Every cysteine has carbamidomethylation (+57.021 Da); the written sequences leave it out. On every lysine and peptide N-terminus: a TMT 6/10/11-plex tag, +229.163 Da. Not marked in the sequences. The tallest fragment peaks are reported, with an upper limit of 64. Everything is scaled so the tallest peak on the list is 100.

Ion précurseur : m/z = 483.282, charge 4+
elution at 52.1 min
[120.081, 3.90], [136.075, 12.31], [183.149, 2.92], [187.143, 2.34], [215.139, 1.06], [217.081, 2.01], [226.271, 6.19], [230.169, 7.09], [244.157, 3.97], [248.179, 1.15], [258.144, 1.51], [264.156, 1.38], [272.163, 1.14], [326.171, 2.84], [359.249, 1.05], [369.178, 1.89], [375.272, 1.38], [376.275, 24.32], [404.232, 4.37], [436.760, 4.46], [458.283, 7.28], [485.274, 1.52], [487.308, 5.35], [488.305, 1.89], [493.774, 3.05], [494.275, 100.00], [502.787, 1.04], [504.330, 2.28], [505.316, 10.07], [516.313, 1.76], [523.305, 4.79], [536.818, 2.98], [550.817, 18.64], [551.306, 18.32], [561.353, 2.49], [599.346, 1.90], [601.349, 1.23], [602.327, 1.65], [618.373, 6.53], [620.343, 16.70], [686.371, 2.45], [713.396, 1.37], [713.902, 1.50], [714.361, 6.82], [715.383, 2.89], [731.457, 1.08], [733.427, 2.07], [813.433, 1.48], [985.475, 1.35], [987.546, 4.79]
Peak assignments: 376.28 -> y1 +K, 505.32 -> y2 +E, 620.34 -> y3 +D, 733.43 -> y4 +L, 436.76 -> b5++, 987.55 -> b6 +D, 494.28 -> b6++, 550.82 -> b7++ +I, 599.35 -> b8++ +P, 713.40 -> b10++ +LD, 359.25 -> y1-NH3, 487.31 -> y2-H2O, 244.16 -> y2-H2O++, 602.33 -> y3-H2O, 516.31 -> b2-NH3, 485.27 -> b6-H2O++, 326.17 -> internal DIP, 120.08 -> imm. F, 230.17 -> tag ion, 713.90 -> b10++ iso1
Sequence: RFPLEDIPLDEK
Assignment confidence: very high
Mods: only the fixed ones | Formula: C83[13C]8H146N18[15N]2O25 | Theoretical neutral mass: 1929.0977 Da | Matched intensity: 67% | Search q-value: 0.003 | Protein: 1-acyl-sn-glycerol-3-phosphate acyltransferase gamma (AGPAT3, Q9NRZ7) | Protein positions: 257-268 | Taxon: Homo sapiens | Measured neutral mass: 1929.099 Da

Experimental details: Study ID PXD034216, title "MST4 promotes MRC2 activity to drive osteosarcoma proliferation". Derived from Homo sapiens. Recorded for this sample: strain: SaOS-2; material: osteosarcoma cells; tmt mix: MST4 overexpression and empty vector control, three replicates each. The proteins underwent trypsin digestion. Fragmentation by HCD; spectra measured on Orbitrap Fusion.